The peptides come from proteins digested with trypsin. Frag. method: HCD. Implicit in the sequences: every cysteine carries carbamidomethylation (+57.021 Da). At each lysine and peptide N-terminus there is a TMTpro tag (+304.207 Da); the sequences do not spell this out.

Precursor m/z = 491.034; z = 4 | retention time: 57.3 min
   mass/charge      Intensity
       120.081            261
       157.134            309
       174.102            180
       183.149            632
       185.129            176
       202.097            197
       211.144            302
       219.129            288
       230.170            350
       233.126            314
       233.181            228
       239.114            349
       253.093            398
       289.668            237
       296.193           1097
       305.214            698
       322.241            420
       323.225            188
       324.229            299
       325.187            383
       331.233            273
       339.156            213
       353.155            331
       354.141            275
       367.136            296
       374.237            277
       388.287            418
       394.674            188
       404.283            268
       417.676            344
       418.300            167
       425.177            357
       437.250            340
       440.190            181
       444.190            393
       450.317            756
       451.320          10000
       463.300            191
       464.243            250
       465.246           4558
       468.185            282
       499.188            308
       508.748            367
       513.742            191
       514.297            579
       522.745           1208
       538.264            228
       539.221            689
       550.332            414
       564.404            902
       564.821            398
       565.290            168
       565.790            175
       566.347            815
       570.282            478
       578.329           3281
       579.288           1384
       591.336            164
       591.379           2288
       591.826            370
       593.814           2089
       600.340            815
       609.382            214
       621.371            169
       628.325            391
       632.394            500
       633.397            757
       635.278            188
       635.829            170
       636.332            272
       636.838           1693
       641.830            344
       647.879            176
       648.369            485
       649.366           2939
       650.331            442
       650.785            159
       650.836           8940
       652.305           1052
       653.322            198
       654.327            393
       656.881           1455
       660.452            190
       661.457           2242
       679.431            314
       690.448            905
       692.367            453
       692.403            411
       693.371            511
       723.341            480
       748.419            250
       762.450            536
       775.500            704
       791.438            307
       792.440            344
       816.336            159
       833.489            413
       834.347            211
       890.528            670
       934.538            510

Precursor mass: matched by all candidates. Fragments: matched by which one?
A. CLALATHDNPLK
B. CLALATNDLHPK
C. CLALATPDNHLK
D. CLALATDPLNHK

Chosen: A (CLALATHDNPLK). Compare the matched b and y ions: 19 for A, 12 for B, 13 for C and 12 for D.

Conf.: firm
Ions assigned: y(1) 451.320, b(9)++ 650.836, b(1) 465.246, b(2) 578.329, b(3) 649.366, y(3) 661.457, b(8)++ 593.814, y(9)++ 656.881, y(2) 564.404, y(8)++ 600.340, y(4) 775.500, intact tag 305.214, y(5) 890.528, internal PL-CO 183.149, y(6)++ 514.297, b(4) 762.450, b(6) 934.538, y(9)-NH3++ 648.369, a(2) 550.332, b(5) 833.489, y(10)++ 692.403, internal HD 253.093, y(7)++ 564.821, internal NPL 325.187, y(8)-NH3++ 591.826, internal ATHD 425.177, internal TH 239.114, b(9)-H2O++ 641.830, a(1) 437.250, internal LA-CO 157.134, internal PL 211.144, internal HDN 367.136, internal THDN 468.185, internal THD 354.141, y(3)++ 331.233, internal LA 185.129, y(9)-H2O++ 647.879, a(3) 621.371, y(8)-H2O++ 591.336